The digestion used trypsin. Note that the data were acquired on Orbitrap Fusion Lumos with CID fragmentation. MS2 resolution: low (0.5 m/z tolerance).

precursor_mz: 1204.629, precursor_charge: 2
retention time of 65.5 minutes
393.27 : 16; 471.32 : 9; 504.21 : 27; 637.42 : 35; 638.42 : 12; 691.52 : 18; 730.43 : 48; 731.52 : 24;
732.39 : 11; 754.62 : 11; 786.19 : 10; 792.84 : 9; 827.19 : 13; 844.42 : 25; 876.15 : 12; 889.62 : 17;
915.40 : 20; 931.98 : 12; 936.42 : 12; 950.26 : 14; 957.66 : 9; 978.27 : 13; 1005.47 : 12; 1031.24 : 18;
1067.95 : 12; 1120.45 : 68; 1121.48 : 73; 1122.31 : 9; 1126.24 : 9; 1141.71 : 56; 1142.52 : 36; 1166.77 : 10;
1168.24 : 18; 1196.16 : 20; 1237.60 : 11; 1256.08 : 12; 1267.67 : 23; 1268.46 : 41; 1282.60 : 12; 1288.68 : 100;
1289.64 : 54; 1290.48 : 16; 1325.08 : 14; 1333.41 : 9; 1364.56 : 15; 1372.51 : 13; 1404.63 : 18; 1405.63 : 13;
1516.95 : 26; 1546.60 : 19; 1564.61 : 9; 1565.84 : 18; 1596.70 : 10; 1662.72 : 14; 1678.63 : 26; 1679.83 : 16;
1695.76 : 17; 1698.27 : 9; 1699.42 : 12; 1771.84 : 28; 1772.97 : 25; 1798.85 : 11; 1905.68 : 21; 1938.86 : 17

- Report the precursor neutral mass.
  Neutral mass: 2407.243 Da; formula: (m/z − 1.00728) × 2.

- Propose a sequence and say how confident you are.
  (+229.16)-LQFEEEDFPSLNPEAGK(+229.16)
Confidence: very strong, 99%

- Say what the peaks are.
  {"y10": 1288.68, "b7": 1120.45, "y9": 1141.71, "y10 M+1": 1289.64, "y5": 730.43, "y9 M+1": 1142.52, "y3": 504.21, "b12": 1678.63, "y6": 844.42, "y5 M+1": 731.52, "b8": 1267.67, "b11-H2O": 1546.60, "b12 M+1": 1679.83, "b9": 1364.56, "b6": 1005.47, "b2": 471.32, "b11": 1564.61, "y7": 957.66}

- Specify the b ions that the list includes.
  b2, b6, b7, b8, b9, b11 and b12.